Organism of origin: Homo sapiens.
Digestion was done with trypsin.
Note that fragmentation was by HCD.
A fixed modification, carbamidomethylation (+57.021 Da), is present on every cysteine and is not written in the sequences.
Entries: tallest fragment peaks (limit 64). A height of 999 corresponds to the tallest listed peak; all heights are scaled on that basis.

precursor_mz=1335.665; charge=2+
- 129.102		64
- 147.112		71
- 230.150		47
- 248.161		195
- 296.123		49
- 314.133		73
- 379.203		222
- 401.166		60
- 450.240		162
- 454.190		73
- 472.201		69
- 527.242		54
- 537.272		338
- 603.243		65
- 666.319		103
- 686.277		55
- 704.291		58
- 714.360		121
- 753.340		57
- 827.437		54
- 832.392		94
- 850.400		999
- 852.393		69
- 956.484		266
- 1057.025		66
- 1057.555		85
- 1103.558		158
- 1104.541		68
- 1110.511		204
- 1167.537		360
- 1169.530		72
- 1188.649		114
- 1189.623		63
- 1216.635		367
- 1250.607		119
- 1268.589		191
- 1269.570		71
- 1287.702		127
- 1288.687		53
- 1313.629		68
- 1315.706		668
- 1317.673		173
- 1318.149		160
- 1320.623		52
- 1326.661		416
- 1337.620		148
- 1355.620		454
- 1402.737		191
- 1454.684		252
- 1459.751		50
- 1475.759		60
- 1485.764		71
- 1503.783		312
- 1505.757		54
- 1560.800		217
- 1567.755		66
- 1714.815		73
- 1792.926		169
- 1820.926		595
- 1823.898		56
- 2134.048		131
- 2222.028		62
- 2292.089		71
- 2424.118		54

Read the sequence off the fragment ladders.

At charge 2+, a precursor m/z of 1335.665 gives a neutral mass of 2669.315 Da.

Reading the y ions from the C-terminus, with water plus a proton (19.018) as the start:
y1 147.112: +128.094 = K
y2 248.161: +101.049 = T
y3 379.203: +131.042 = M
y4 450.240: +71.037 = A
y5 537.272: +87.032 = S
y6 666.319: +129.047 = E
y7 753.340: +87.021 = S
y8 850.400: +97.060 = P
y10 1110.511: +260.111 = perhaps L/I + M(+15.99), or P + Y (order unknown)
y11 1167.537: +57.026 = G
y12 1268.589: +101.052 = T
y13 1355.620: +87.031 = S
y14 1454.684: +99.064 = V
y15 1567.755: +113.071 = L/I
y16 1714.815: +147.060 = F
Between the last y ion and the whole peptide (MH+): 955.51 = a stretch of undetermined residues

b-ion series, N-terminus onward, starting at 1.007 (a proton):
b(n) 714.360: +713.353 = a stretch of undetermined residues
b(n) 827.437: +113.077 = L/I
b(n) 956.484: +129.047 = E
b(n) 1103.558: +147.074 = F
b(n) 1216.635: +113.077 = L/I
b(n) 1315.706: +99.071 = V
b(n) 1402.737: +87.031 = S
b(n) 1503.783: +101.046 = T
b(n) 1560.800: +57.017 = G
b(n) 1820.926: +260.126 = perhaps L/I + M(+15.99), or P + Y (order unknown)
b(n) 2134.048: +313.122 = a stretch of undetermined residues

These singly charged ions give only part of the sequence: [gap 713.353]LEFLVSTG[gap 260.126]PSESAMTK. I and L are not distinguished.

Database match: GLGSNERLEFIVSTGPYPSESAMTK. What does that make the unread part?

The gap of 713.353 is GLGSNER, calculated 713.346.
The gap of 260.126 is PY, calculated 260.116.
The whole peptide comes to 2669.301 Da, against 2669.315 measured.

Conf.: near certain, 99%
Assignments: 129.102 y1-H2O, 147.112 y1, 230.150 y2-H2O, 248.161 y2, 296.123 internal-PSE-H2O, 314.133 internal-PSE, 379.203 y3, 401.166 internal-PSES, 450.240 y4, 537.272 y5, 603.243 internal-PSESAM, 666.319 y6, 714.360 b7, 753.340 y7, 827.437 b8, 832.392 y8-H2O, 850.400 y8, 956.484 b9, 1057.025 y19++, 1103.558 b10, 1110.511 y10, 1167.537 y11, 1216.635 b11, 1250.607 y23++, 1268.589 y12, 1287.702 a12, 1315.706 b12, 1326.661 p-H2O++, 1337.620 y13-H2O, 1355.620 y13, 1402.737 b13, 1454.684 y14, 1485.764 b14-H2O, 1503.783 b14, 1560.800 b15, 1567.755 y15, 1714.815 y16, 1792.926 a17, 1820.926 b17, 2134.048 b20, 2292.089 b22